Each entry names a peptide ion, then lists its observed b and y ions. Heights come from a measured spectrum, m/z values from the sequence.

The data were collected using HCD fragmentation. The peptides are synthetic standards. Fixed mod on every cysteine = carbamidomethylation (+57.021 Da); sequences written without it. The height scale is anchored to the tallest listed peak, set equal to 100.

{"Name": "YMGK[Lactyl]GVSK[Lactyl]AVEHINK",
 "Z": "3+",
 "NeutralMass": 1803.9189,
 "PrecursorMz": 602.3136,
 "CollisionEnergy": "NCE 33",
 "peak_list": [[147.113, 65, "y1"], [256.153, 5, "y4 2+"], [261.156, 57, "y2"], [295.111, 35, "b2"], [352.133, 6, "b3"], [370.208, 5, "y6 2+"], [374.240, 23, "y3"], [405.727, 6, "y7 2+"], [505.785, 5, "y8 2+"], [511.299, 51, "y4"], [549.301, 26, "y9 2+"], [552.249, 4, "b4"], [598.835, 7, "y10 2+"], [627.346, 27, "y11 2+"], [640.341, 46, "y5"], [708.339, 16, "b6"], [727.404, 13, "y12 2+"], [739.410, 51, "y6"], [755.915, 46, "y13 2+"], [795.371, 9, "b7"], [810.447, 100, "y7"], [821.435, 10, "y14 2+"], [1010.563, 35, "y8"], [1097.595, 92, "y9"], [1196.663, 9, "y10"], [1253.685, 68, "y11"]]}

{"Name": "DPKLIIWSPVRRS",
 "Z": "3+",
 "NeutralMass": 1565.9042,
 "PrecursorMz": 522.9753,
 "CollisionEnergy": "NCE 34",
 "peak_list": [[106.050, 12, "y1"], [213.087, 3, "b2"], [341.182, 2, "b3"], [351.206, 2, "y6 2+"], [444.246, 6, "y7 2+"], [454.266, 2, "b4"], [500.788, 19, "y8 2+"], [557.330, 43, "y9 2+"], [613.872, 100, "y10 2+"], [614.373, 61, "y5"], [677.919, 30, "y11 2+"], [726.446, 2, "y12 2+"]]}

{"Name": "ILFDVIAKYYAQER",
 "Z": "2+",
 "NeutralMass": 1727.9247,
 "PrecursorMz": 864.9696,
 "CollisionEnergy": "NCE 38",
 "peak_list": [[175.119, 49, "y1"], [227.175, 74, "b2"], [374.244, 7, "b3"], [432.220, 7, "y3"], [489.271, 19, "b4"], [503.257, 21, "y4"], [514.762, 8, "y8 2+"], [588.339, 9, "b5"], [666.321, 31, "y5"], [751.886, 8, "y12 2+"], [829.384, 55, "y6"], [957.479, 51, "y7"], [1028.516, 100, "y8"], [1141.600, 59, "y9"], [1240.668, 19, "y10"], [1355.695, 28, "y11"], [1502.764, 24, "y12"]]}

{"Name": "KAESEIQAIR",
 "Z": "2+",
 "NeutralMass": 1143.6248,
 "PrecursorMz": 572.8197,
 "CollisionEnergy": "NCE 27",
 "peak_list": [[175.119, 19, "y1"], [200.139, 21, "b2"], [288.203, 4, "y2"], [329.182, 19, "b3"], [359.240, 12, "y3"], [416.214, 5, "b4"], [429.222, 2, "b8 2+"], [487.299, 19, "y4"], [508.772, 1, "y9 2+"], [545.257, 10, "b5"], [600.383, 28, "y5"], [658.341, 8, "b6"], [729.425, 15, "y6"], [786.399, 4, "b7"], [816.457, 48, "y7"], [857.436, 5, "b8"], [945.500, 73, "y8"], [970.520, 8, "b9"], [1016.537, 100, "y9"]]}

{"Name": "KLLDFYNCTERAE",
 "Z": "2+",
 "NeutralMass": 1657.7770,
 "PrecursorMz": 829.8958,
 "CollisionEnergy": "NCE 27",
 "peak_list": [[148.060, 9, "y1"], [219.098, 9, "y2"], [242.186, 51, "b2"], [355.270, 71, "b3"], [375.199, 46, "y3"], [470.297, 100, "b4"], [504.241, 17, "y4"], [605.289, 23, "y5"], [617.366, 26, "b5"], [720.851, 6, "b11 2+"], [765.320, 34, "y6"], [780.429, 17, "b6"], [879.362, 66, "y7"], [894.472, 3, "b7"], [1042.426, 57, "y8"], [1189.494, 49, "y9"], [1304.521, 29, "y10"], [1417.605, 17, "y11"]]}